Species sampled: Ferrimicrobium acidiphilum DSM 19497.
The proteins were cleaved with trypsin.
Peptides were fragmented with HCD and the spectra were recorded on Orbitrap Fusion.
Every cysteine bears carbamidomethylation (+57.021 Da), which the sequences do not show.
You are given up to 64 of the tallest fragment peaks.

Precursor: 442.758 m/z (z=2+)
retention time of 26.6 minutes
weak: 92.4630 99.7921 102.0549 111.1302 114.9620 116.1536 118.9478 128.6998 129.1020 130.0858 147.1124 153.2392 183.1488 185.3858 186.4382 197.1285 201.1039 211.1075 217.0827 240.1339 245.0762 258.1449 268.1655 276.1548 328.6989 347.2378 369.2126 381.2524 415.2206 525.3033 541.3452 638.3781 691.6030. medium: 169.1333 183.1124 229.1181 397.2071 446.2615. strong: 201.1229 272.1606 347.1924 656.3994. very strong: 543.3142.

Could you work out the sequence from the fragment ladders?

In neutral form, the 2+ precursor at m/z 442.758 has a mass of 883.501 Da.

y series, C-terminal residue first, counted from water plus a proton (19.018):
y1 147.1124: +128.0946 = K
y2 276.1548: +129.0424 = E
y3 347.1924: +71.0376 = A
y4 446.2615: +99.0691 = V
y5 543.3142: +97.0527 = P
y6 656.3994: +113.0852 = L/I
Beyond the last y ion, up to the whole peptide (MH+): 228.11 = tentatively D + L/I, or E + V, or M + P, order unknown

That gives <gap 228.11>LPVAEK; these steps do not settle the rest. Mass does not tell L from I, so L stands for either.

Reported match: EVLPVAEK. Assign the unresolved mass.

EV accounts for the 228.11 gap (calc. 228.111).
The whole peptide comes to 883.501 Da, against 883.501 measured.

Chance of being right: 0.99
Peak annotations: 543.31 is y5 | 201.12 is a2 | 272.16 is y5^2+ | 347.19 is y3 | 656.40 is y6 | 229.12 is b2 | 446.26 is y4 | 397.21 is internal PVAE | 169.13 is internal PV-CO | 276.15 is y2 | 268.17 is internal PVA | 147.11 is y1 | 197.13 is internal PV | 211.11 is b2-H2O | 129.10 is y1-H2O | 258.14 is y2-H2O | 525.30 is y5-H2O | 102.05 is a1 | 381.25 is internal LPVA | 328.70 is y6^2+ | 130.09 is y1-NH3